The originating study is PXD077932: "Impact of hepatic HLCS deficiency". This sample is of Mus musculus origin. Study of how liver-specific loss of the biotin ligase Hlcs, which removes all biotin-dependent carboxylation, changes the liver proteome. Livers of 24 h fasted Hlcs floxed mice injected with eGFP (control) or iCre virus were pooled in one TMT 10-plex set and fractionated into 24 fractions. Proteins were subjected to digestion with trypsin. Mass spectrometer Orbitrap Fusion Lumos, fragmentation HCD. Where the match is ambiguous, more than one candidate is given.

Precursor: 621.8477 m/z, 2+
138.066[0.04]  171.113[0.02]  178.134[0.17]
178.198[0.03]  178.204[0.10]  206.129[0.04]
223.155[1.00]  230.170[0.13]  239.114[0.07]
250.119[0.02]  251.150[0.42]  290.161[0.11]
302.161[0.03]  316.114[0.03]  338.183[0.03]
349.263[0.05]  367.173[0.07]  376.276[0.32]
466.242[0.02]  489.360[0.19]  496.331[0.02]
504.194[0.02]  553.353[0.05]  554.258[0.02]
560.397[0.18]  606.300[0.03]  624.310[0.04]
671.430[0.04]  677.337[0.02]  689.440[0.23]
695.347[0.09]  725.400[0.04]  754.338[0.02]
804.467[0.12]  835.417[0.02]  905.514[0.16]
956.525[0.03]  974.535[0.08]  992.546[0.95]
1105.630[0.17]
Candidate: HISTDEALK[+229.1629] (99%)
Modified residues: a TMT 6/10/11-plex tag on K9 | Calculated monoisotopic mass: 1241.6819 Da | Precursor mass error: -0.8 ppm | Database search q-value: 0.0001 | Protein: Peroxisomal bifunctional enzyme (Ehhadh, Q9DBM2) | Location: 155-163 | Protein's organism: Mus musculus | Order not fixed by the main ion series: none
Fragment annotation: 376.276: y(1), 489.360: y(2), 560.397: y(3), 689.440: y(4), 804.467: y(5), 905.514: y(6), 992.546: y(7), 1105.630: y(8), 251.150: b(2), 338.183: b(3), 554.258: b(5), 754.338: b(7), 671.430: y(4)-H2O, 974.535: y(7)-H2O, 223.155: a(2), 316.114: DEA internal, 230.170: cleaved tag